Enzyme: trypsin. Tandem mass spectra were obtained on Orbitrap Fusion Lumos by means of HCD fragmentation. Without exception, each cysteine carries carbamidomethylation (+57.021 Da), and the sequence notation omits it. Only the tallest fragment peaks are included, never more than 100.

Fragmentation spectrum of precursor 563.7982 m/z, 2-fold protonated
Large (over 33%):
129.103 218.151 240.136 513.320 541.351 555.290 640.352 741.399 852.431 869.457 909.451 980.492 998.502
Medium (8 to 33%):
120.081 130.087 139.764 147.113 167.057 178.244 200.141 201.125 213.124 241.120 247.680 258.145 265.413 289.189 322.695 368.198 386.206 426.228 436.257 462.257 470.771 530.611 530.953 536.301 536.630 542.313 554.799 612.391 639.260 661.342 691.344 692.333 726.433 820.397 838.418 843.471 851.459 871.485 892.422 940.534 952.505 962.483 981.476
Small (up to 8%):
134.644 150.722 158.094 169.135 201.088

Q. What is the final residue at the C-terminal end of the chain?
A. It is lysine (K).

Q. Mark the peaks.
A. 147.11 y1+, 218.15 y2+, 289.19 y3+, 436.26 y4+, 640.35 y6+, 741.40 y7+, 869.46 y8+, 998.50 y9+, 258.15 b2+, 386.21 b3+, 691.34 b6+, 838.42 b7+, 909.45 b8+, 980.49 b9+, 129.10 y1-H2O+, 130.09 y1-NH3+, 200.14 y2-H2O+, 201.13 y2-NH3+, 852.43 y8-NH3+, 426.23 y8-H2O++, 981.48 y9-NH3+, 240.14 b2-H2O+, 241.12 b2-NH3+, 368.20 b3-H2O+, 820.40 b7-H2O+, 892.42 b8-NH3+, 962.48 b9-H2O+, 554.80 p-H2O++, 555.29 p-NH3++, 120.08 imm F

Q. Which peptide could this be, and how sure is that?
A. KEQTGFFAAK - near certain, 99%